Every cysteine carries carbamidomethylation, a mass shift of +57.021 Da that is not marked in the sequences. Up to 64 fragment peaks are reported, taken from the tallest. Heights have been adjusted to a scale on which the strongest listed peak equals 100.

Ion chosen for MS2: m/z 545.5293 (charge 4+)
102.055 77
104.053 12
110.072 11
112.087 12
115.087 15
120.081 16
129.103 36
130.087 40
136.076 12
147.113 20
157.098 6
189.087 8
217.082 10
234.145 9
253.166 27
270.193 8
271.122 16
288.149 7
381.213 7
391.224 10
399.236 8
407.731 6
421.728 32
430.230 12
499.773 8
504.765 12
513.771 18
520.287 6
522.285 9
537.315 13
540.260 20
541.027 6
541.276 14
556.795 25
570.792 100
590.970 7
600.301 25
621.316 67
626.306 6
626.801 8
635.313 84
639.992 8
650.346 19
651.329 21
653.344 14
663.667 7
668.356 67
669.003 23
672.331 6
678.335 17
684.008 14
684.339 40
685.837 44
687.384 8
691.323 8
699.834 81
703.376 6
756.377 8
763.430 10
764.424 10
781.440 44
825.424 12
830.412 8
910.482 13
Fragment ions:
102.055: imm E
104.053: imm M
112.087: imm R-NH3
120.081: imm F
129.103: y1-H2O
130.087: y1-NH3
147.113: y1
234.145: y2
253.166: b2-NH3
270.193: b2
288.149: MR internal
381.213: y3
391.224: y6^2
399.236: b3
421.728: b7^2
504.765: b9-H2O^2
513.771: b9^2
520.287: y4-NH3
537.315: y4
541.027: p-H2O^4
541.276: p-NH3^4
570.792: b10^2
600.301: b15^3
626.306: b11-H2O^2
626.801: b11-NH3^2
635.313: b11^2
650.346: y5-H2O
651.329: y5-NH3
668.356: y5
678.335: b17^3
691.323: b12-NH3^2
699.834: b12^2
756.377: b13^2
763.430: y6-H2O
781.440: y6
825.424: b7-NH3
910.482: y7
Interpretation: IRETGERPSNEEIMRFSK
Assignment confidence: confident, 99%
Mods: none
Formula: C91H151N29O31S
Calculated monoisotopic mass: 2178.0852 Da
Mass error: +1.3 ppm
Matched intensity: 69%
Bonds covered: 12 of 17
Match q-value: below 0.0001
Protein: Mitochondrial proton/calcium exchanger protein (Letm1, Q9Z2I0)
Protein positions: 292-309

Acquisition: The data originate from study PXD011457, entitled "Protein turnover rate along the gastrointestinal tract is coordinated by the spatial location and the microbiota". The biological material was derived from Mus musculus. Sample details: fraction: SAX fraction pH 11. For digestion, trypsin was used. The fragmentation method was HCD.